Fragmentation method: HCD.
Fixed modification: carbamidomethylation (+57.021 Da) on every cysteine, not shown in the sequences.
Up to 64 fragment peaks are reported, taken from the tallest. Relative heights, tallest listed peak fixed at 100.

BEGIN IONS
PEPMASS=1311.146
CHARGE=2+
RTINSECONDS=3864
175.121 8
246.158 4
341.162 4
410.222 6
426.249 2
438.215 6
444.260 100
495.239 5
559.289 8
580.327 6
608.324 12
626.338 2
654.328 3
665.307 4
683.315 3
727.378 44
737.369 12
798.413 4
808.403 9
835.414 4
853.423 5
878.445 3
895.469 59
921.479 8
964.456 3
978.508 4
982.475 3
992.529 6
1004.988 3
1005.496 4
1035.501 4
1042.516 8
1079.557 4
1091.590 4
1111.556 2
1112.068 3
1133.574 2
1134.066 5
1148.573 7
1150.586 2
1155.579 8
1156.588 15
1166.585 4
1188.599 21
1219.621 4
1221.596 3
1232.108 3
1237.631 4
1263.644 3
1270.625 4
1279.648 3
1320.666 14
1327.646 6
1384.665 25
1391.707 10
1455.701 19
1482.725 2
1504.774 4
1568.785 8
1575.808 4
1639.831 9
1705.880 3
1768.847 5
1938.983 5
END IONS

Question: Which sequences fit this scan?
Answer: ASSPGPWGLEALAGGDLM(ox)PAPADPTAR - confident, 99%

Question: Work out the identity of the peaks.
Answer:
* 444.260 = y4+
* 895.469 = y9+
* 727.378 = y7+
* 1384.665 = y14+
* 1188.599 = y24++
* 1455.701 = y15+
* 1156.588 = y24-CH4SO++
* 1320.666 = y14-CH4SO+
* 608.324 = internal PGPWGL
* 1391.707 = y15-CH4SO+
* 1639.831 = y17+
* 175.121 = y1+
* 1042.516 = y10+
* 1155.579 = y11+
* 1568.785 = y16+
* 559.289 = y5+
* 1148.573 = b12-H2O+
* 1327.646 = y13+
* 438.215 = internal PGPW
* 1768.847 = y18+
* 495.239 = internal PGPWG
* 853.423 = b9+
* 1938.983 = y20+
* 1091.590 = y11-CH4SO+
* 341.162 = internal GPW
* 246.158 = y2+
* 798.413 = y8+
* 835.414 = b9-H2O+
* 665.307 = b7-H2O+
* 1166.585 = b12+
* 978.508 = y10-CH4SO+
* 1035.501 = b11-H2O+
* 1219.621 = b13-H2O+
* 1079.557 = y22-CH4SO++
* 1270.625 = y12+
* 1237.631 = b13+
* 683.315 = b7+
* 1232.108 = y25++
* 982.475 = b10+
* 878.445 = y9-NH3+
* 1263.644 = y13-CH4SO+
* 654.328 = internal PWGLEA
* 964.456 = b10-H2O+
* 426.249 = y4-H2O+
* 1111.556 = y22++

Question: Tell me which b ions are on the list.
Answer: b7, b9, b10, b12 and b13.

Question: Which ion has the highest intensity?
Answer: The ion y4+ accounts for m/z 444.260: the last 4 residues (PTAR), charge 1+.

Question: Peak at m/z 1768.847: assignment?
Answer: The peak at m/z 1768.847 is assigned to y18+, which represents the last 18 residues (EALAGGDLMPAPADPTAR), charge 1+.